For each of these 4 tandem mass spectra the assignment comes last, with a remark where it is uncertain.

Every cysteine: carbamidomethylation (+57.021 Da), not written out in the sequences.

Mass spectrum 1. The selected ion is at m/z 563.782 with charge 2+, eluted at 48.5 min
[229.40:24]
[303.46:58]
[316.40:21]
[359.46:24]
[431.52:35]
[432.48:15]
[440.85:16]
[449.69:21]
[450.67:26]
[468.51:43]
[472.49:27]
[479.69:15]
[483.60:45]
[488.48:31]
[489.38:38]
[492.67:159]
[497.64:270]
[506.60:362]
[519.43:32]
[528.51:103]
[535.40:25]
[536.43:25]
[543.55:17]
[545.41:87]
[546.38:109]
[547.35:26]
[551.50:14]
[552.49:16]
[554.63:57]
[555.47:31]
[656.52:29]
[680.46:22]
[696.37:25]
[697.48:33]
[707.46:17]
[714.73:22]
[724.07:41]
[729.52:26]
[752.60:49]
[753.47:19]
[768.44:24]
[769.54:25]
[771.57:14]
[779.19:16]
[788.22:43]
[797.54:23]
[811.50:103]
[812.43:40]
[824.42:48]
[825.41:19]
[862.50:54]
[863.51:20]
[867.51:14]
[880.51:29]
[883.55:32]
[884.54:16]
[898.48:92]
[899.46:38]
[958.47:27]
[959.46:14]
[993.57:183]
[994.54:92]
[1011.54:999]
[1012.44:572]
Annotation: y2 = 229.40, y3 = 316.40, b9++ = 506.60, b6 = 680.46, y6 = 697.48, b7 = 811.50, b7 iso1 = 812.43, b8-H2O = 880.51, y8 = 883.55, y8 iso1 = 884.54, b8 = 898.48, b8 iso1 = 899.46, b9-H2O = 993.57, b9 = 1011.54, b9 iso1 = 1012.44
Best hit: QDSVHIMSLP (prob. 0.40); or DQSVHIMSLP (prob. 0.35); or none of these (prob. 0.25)
The peaks leave doubt about the order of one residue pair.

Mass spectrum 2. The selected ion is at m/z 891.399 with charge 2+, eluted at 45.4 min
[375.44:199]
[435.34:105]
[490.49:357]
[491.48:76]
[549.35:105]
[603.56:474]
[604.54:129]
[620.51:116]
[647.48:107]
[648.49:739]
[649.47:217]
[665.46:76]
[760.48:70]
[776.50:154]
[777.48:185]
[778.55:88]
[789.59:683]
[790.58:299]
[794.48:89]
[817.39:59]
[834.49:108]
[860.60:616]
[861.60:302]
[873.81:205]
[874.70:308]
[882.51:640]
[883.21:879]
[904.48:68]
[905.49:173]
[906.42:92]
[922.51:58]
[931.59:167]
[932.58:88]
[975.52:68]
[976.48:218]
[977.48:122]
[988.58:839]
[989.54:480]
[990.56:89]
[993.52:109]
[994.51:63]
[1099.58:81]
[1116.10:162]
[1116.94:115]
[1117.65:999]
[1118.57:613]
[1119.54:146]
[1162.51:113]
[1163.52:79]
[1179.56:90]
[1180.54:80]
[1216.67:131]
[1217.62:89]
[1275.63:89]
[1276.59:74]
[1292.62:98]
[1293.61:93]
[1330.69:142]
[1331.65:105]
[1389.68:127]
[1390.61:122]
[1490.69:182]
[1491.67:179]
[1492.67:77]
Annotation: y3 = 375.44, b3-NH3 = 435.34, y4 = 490.49, y4 iso1 = 491.48, b4-NH3 = 549.35, y5 = 603.56, y5 iso1 = 604.54, b5-H2O = 647.48, b5-NH3 = 648.49, b5-NH3 iso1 = 649.47, b5 = 665.46, b6-H2O = 776.50, b6-NH3 = 777.48, b6-NH3 iso1 = 778.55, y6 = 789.59, y6 iso1 = 790.58, b6 = 794.48, b7-NH3 = 834.49, y7 = 860.60, y7 iso1 = 861.60, p-H2O++ = 882.51, b8-H2O = 904.48, b8-NH3 = 905.49, b8-NH3 iso1 = 906.42, b8 = 922.51, y8 = 931.59, y8 iso1 = 932.58, b9-H2O = 975.52, b9-NH3 = 976.48, b9-NH3 iso1 = 977.48, y9 = 988.58, y9 iso1 = 989.54, b9 = 993.52, b9 iso1 = 994.51, y10-H2O = 1099.58, y10 = 1117.65, y10 iso1 = 1118.57, b10-NH3 = 1162.51, b10-NH3 iso1 = 1163.52, b10 = 1179.56, b10 iso1 = 1180.54, y11 = 1216.67, y11 iso1 = 1217.62, b11-NH3 = 1275.63, b11-NH3 iso1 = 1276.59, b11 = 1292.62, b11 iso1 = 1293.61, y12 = 1330.69, y12 iso1 = 1331.65, b12-H2O = 1389.68, b12-H2O iso1 = 1390.61, y13 = 1490.69, y13 iso1 = 1491.67
Best hit: QYCNVEGAAWIDAER (prob. 0.99)
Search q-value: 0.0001
From protein: Uncharacterized protein (CHLRE_10g421300v5, A0A2K3D970)
Position in protein: 329-343

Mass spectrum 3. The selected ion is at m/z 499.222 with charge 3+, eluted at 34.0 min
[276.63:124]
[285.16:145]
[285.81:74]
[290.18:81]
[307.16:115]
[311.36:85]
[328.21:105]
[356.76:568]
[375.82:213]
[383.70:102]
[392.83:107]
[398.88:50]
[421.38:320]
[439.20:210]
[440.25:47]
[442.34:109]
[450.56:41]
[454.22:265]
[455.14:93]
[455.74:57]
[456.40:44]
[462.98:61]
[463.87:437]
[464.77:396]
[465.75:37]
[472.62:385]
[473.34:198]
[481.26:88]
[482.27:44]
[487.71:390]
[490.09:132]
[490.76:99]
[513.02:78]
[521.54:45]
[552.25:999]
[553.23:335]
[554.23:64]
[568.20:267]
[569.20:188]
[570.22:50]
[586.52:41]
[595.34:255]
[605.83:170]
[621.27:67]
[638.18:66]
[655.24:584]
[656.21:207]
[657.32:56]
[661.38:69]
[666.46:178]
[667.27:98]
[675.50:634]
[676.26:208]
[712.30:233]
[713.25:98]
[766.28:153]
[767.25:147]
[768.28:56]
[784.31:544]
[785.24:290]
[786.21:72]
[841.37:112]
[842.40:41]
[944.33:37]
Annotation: b5++ = 276.63, y2 = 307.16, y5++ = 328.21, b6++ = 356.76, y6++ = 392.83, b7++ = 421.38, b4 = 439.20, b4 iso1 = 440.25, y3 = 454.22, y3 iso1 = 455.14, b8-H2O++ = 455.74, y7++ = 472.62, b5 = 552.25, b5 iso1 = 553.23, y4 = 568.20, b10++ = 595.34, y5-NH3 = 638.18, y5 = 655.24, y5 iso1 = 656.21, b11-H2O++ = 666.46, b11++ = 675.50, b6 = 712.30, b6 iso1 = 713.25, y6-H2O = 766.28, y6 = 784.31, y6 iso1 = 785.24, b7 = 841.37, b7 iso1 = 842.40, y7 = 944.33
Best hit: HMLGLCESNFCK (prob. 0.99)
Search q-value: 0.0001
From protein: Uncharacterized protein (CHLRE_10g421300v5, A0A2K3D970)
Position in protein: 207-218

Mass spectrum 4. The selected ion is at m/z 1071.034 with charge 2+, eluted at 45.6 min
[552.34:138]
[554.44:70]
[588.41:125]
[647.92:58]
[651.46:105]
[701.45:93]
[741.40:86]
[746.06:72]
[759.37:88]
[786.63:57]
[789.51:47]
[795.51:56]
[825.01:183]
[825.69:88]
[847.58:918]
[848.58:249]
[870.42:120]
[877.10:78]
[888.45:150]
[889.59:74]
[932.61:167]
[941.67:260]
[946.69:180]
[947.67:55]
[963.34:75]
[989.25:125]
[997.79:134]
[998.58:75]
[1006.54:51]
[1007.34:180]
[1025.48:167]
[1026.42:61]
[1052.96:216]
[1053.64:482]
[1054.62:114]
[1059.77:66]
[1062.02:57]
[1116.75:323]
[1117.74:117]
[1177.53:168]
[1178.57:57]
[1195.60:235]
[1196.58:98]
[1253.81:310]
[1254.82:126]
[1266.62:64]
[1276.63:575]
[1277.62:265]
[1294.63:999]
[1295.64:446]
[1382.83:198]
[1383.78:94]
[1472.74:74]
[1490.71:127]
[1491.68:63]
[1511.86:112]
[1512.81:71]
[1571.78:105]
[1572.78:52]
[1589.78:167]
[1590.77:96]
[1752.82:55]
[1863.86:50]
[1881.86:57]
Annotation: y4 = 552.34, b11++ = 647.92, y5 = 651.46, b6-H2O = 741.40, b13++ = 746.06, b6 = 759.37, b14++ = 795.51, y14++ = 825.01, y7 = 847.58, y7 iso1 = 848.58, b7-H2O = 870.42, b15++ = 877.10, b7 = 888.45, b16++ = 941.67, y8 = 946.69, y8 iso1 = 947.67, y16++ = 963.34, y17++ = 1006.54, b8 = 1025.48, b8 iso1 = 1026.42, y9 = 1059.77, p-H2O++ = 1062.02, y10 = 1116.75, y10 iso1 = 1117.74, b10-H2O = 1177.53, b10 = 1195.60, b10 iso1 = 1196.58, y11 = 1253.81, y11 iso1 = 1254.82, a11 = 1266.62, b11-H2O = 1276.63, b11-H2O iso1 = 1277.62, b11 = 1294.63, b11 iso1 = 1295.64, y12 = 1382.83, y12 iso1 = 1383.78, b13-H2O = 1472.74, b13 = 1490.71, b13 iso1 = 1491.68, y13 = 1511.86, y13 iso1 = 1512.81, b14-H2O = 1571.78, b14-H2O iso1 = 1572.78, b14 = 1589.78, b14 iso1 = 1590.77, b15 = 1752.82, b16-H2O = 1863.86, b16 = 1881.86
Best hit: ESFEHEEHGLVPVVYELK (prob. 0.99)
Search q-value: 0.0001
From protein: Uncharacterized protein (CHLRE_10g421300v5, A0A2K3D970)
Position in protein: 150-167

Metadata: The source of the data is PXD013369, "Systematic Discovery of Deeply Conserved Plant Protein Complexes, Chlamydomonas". The sample is from Chlamydomonas reinhardtii. Native lysis (liquid N2 grinding, freeze-thaw, NP40 buffer, sonication) or CelLytic PN nuclear extraction; SEC (BioSep-SEC-s4000) or mixed-bed ion exchange (PolyWAX-PolyWAX-PolyCAT); trypsin digestion (SP3 or in solution); C18 desalting; 75 min topspeed CID LC-MS/MS on Orbitrap Fusion or Fusion Lumos. Recorded for this sample: run type: fraction series; material: whole cells; fraction: 50. Proteins were digested with trypsin. How were the ions fragmented? By CID. Fragment masses are of low resolution, good to about 0.5 m/z.